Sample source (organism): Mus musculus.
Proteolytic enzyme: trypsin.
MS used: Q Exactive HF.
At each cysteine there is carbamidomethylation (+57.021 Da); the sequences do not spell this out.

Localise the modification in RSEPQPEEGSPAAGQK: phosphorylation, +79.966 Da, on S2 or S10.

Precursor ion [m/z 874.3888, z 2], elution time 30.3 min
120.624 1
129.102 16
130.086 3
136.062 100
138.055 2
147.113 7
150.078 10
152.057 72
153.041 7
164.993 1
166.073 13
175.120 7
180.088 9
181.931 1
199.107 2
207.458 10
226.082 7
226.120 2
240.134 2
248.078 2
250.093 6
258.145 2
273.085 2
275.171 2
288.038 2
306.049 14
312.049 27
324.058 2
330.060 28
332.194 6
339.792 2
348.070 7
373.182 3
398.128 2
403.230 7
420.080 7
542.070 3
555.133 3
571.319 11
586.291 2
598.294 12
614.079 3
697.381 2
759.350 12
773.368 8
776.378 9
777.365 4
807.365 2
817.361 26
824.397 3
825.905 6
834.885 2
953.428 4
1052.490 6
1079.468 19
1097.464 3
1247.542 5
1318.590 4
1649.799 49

b3 at 373.182, b5 at 598.294 and b8 at 953.428 can be matched with the modification on S10, but not with it on S2. S10 bears the modification, and the peptide is RSEPQPEEGS(ph)PAAGQK.

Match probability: 99%
Marked peaks:
147.11	y1
275.17	y2
332.19	y3
403.23	y4
571.32	y6
373.18	b3
598.29	b5
824.40	b7
953.43	b8
129.10	y1-H2O
130.09	y1-NH3
258.15	y2-NH3
1052.49	y11-H3PO4
807.37	b7-NH3
1079.47	b10-H3PO4
1318.59	b13-H3PO4